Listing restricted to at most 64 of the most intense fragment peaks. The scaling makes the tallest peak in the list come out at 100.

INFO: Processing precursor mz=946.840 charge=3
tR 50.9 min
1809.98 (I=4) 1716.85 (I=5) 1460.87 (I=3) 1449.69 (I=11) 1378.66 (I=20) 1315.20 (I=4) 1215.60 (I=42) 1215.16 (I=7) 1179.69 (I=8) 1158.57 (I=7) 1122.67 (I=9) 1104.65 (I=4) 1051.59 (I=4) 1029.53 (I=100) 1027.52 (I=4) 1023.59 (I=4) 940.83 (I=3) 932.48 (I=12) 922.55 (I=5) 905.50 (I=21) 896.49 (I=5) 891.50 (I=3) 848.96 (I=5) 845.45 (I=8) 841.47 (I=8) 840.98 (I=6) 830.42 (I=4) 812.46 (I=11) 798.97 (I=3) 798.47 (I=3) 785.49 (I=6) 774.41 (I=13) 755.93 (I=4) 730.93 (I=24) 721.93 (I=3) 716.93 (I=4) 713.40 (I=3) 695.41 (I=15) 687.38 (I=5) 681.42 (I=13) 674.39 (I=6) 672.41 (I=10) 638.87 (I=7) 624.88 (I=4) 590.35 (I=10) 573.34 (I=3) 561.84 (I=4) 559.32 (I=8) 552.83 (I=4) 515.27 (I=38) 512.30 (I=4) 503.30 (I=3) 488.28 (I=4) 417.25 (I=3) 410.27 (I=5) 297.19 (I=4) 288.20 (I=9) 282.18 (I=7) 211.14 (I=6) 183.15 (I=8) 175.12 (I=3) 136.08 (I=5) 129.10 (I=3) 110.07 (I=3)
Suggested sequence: LPAKYVIHTVGPIAYGEPSASQAAELR
Assignment confidence: 99%
Alternatives: none
Molecular formula: C129H204N34O38
Intensity explained: 89%
Cleavages seen: 25 of 26
Protein match: ADP-ribose glycohydrolase MACROD1 (MACROD1, Q9BQ69)
Protein positions: 218-244
Residues whose order the peaks leave open: L1-P2
Peak labels: {"imm(H)": 110.07, "imm(Y)": 136.08, "y1": 175.12, "a2": 183.15, "b2": 211.14, "b3": 282.18, "y2": 288.20, "internal PAK": 297.19, "b4": 410.27, "y3": 417.25, "y4": 488.28, "b9-H2O(2+)": 503.30, "b9(2+)": 512.30, "y10(2+)": 515.27, "b10-H2O(2+)": 552.83, "y5": 559.32, "b10(2+)": 561.84, "b5": 573.34, "b11(2+)": 590.35, "b12(2+)": 638.87, "b6": 672.41, "y6": 687.38, "b13(2+)": 695.41, "b14-H2O(2+)": 721.93, "b14(2+)": 730.93, "y7": 774.41, "b7": 785.49, "b15(2+)": 812.46, "y16(2+)": 830.42, "b16(2+)": 840.98, "b16(2+) M+1": 841.47, "y8": 845.45, "b17-H2O(2+)": 896.49, "b17(2+)": 905.50, "b8": 922.55, "y9": 932.48, "p-H2O(3+)": 940.83, "b9": 1023.59, "y20(2+)": 1027.52, "y10": 1029.53, "b10-H2O": 1104.65, "b10": 1122.67, "y11": 1158.57, "b11": 1179.69, "y12": 1215.60, "y13": 1378.66, "y14": 1449.69, "b14": 1460.87, "y17": 1716.85, "b17": 1809.98}

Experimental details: The sample was sourced from Homo sapiens. The protease used was trypsin. The method of fragmentation was HCD.